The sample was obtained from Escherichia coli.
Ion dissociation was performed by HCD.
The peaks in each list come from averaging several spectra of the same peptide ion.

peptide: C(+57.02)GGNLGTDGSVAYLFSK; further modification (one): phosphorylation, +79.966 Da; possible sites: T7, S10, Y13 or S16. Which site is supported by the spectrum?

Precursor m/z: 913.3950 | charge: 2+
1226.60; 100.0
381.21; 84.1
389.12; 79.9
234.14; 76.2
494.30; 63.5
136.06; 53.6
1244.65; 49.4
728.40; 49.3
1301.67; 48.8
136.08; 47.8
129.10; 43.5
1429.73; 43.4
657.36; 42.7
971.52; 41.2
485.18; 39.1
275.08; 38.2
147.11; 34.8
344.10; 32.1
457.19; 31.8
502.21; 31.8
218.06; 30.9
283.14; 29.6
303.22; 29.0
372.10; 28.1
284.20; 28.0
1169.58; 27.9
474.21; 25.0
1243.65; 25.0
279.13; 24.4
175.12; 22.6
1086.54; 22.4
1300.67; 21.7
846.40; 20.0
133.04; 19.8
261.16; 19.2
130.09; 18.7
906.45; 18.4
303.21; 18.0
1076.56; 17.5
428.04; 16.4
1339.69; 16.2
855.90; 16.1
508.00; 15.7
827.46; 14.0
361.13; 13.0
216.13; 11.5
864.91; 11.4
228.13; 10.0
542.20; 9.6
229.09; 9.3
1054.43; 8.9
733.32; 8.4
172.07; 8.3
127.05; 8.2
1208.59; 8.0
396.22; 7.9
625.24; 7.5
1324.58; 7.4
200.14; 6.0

A fit to y9 at 971.52 and y10 at 1086.54 is obtained with T7 and not with S10. With the modification on T7 there is a fit to y5 at 657.36, y6 at 728.40 and y9 at 971.52; with it on Y13 there is not. Judged by y2 at 234.14, y3 at 381.21 and y4 at 494.30, the fit is to T7 and not to S16. The location is T7: C(+57.02)GGNLGT(+79.97)DGSVAYLFSK.

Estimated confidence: secure, 99%
Peak labels: [(147.11, "y1"), (234.14, "y2"), (381.21, "y3"), (494.30, "y4"), (657.36, "y5"), (728.40, "y6"), (827.46, "y7"), (971.52, "y9"), (1086.54, "y10"), (1324.58, "y12"), (218.06, "b2"), (275.08, "b3"), (389.12, "b4"), (502.21, "b5"), (129.10, "y1-18"), (130.09, "y1-17"), (216.13, "y2-18"), (1169.58, "y11-98"), (1226.60, "y12-98"), (1339.69, "y13-98"), (372.10, "b4-17"), (485.18, "b5-17"), (542.20, "b6-17"), (133.04, "a1"), (361.13, "a4"), (474.21, "a5"), (172.07, "int GN"), (200.14, "int NL-28"), (228.13, "int NL"), (229.09, "int GGN"), (261.16, "int LF"), (136.08, "imm Y")]